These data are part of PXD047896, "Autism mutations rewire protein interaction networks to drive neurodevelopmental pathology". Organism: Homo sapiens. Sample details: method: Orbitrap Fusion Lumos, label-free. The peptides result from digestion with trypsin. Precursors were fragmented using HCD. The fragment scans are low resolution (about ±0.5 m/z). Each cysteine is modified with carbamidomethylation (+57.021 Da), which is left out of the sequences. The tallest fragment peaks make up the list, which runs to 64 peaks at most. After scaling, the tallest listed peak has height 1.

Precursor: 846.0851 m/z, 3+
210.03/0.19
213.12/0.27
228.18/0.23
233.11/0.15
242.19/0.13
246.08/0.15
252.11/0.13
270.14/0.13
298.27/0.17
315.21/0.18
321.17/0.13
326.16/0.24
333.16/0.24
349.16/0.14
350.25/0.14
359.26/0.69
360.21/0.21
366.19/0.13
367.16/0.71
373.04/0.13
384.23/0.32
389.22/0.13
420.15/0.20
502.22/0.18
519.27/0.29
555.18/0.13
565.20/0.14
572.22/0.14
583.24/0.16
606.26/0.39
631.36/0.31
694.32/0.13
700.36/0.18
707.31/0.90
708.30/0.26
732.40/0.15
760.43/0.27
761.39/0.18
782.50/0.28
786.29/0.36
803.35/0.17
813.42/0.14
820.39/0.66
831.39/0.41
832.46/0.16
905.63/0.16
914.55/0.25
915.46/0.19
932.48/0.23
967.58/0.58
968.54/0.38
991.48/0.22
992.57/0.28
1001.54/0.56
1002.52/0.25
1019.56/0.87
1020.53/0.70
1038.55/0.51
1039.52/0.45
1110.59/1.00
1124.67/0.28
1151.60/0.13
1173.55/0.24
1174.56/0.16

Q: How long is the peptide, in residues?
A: 23 residues in total.

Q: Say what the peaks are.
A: 359.26 y3 +PDK, 519.27 y4 +C, 606.26 y5 +S, 707.31 y6 +T, 820.39 y7 +L, 967.58 y8 +F, 1038.55 y9 +A, 1151.60 y10 +L, 631.36 b5, 760.43 b6 +E, 831.39 b7 +A, 932.48 b8 +T, 1019.56 b9 +S, 1173.55 b11 +PG, 914.55 b8-H2O, 1001.54 b9-H2O, 228.18 a2, 732.40 a6, 502.22 y4-NH3 or b4, 803.35 y7-NH3 or y15(2+), 813.42 b7-H2O or y22(3+), 360.21 y3 isotope, 708.30 y6 isotope, 832.46 b7 isotope, 968.54 y8 isotope, 1020.53 b9 isotope, 1174.56 b11 isotope

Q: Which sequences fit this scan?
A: VRVFEEATSPGPDLAFLTSCPDK (prob. 99%)

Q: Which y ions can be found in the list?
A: y3, y4, y5, y6, y7, y8, y9 and y10.